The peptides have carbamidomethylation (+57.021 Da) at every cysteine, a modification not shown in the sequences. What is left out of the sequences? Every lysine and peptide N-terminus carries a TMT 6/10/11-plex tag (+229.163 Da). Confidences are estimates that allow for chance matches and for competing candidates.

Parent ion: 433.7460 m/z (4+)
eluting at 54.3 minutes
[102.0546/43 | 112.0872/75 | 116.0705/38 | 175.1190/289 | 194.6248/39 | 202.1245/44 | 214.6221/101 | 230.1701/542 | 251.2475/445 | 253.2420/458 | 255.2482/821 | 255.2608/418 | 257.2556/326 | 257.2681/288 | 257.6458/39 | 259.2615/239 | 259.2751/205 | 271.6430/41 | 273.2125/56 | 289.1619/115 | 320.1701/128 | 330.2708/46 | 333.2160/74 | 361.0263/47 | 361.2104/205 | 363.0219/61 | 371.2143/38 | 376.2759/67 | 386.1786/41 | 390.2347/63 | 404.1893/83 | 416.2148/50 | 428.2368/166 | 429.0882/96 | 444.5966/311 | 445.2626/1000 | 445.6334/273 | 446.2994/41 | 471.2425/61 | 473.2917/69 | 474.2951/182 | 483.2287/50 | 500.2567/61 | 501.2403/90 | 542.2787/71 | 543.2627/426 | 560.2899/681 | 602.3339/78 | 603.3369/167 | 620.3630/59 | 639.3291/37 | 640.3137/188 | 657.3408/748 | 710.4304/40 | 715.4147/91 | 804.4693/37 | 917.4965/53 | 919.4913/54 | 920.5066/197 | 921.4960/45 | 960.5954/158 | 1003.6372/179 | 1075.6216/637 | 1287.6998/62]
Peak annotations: y1+ +R at 175.1190; y3++ +GR at 194.6248; y4+ +G at 445.2626; y5+ +N(deam) at 560.2899; y6+ +P at 657.3408; b1+ +M at 361.2104; b2+ +I at 474.2951; b3+ +E at 603.3369; b4+ +K at 960.5954; b5+ +D at 1075.6216; b7+ +PN(deam) at 1287.6998; y3-NH3+ at 371.2143; y4-NH3+ at 428.2368; y4-NH3++ at 214.6221; y5-NH3+ at 543.2627; y6-NH3+ at 640.3137; a1+ at 333.2160; a2+ at 446.2994; N(deam)GGR internal at 386.1786; KD internal at 473.2917; PN(deam)GGR internal at 483.2287; EKD internal at 602.3339; IEKD internal at 715.4147; Imm-E at 102.0546; Imm-R-NH3 at 112.0872; intact tag at 230.1701
Putative IDs:
1. MIEKDPN(deam)GGRR, probability 98%
Chemical formula: C67[13C]8H128N20[15N]2O22S | Calculated monoisotopic mass: 1730.9503 Da | Intensity explained: 52% | Cleavages seen: 9 of 10 | From protein: Small ribosomal subunit protein eS19 (A0A3Q2EAQ2) | Protein positions: 112-122 | Taxon: Cyprinodon variegatus | Precursor neutral mass: 1730.955 Da | Order not shown by the fragments: G9-R10

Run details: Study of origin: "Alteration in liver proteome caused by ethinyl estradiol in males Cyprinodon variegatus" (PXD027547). Sample: Cyprinodon variegatus. Experimental condition: run type: fraction series; material: liver; sex: male; TMT mix: 5 ethinyl estradiol 100 ng/L pools and 5 solvent control (DMSO) pools; time: 7 days exposure. The digestion used trypsin. Which instrument? LTQ Orbitrap Elite.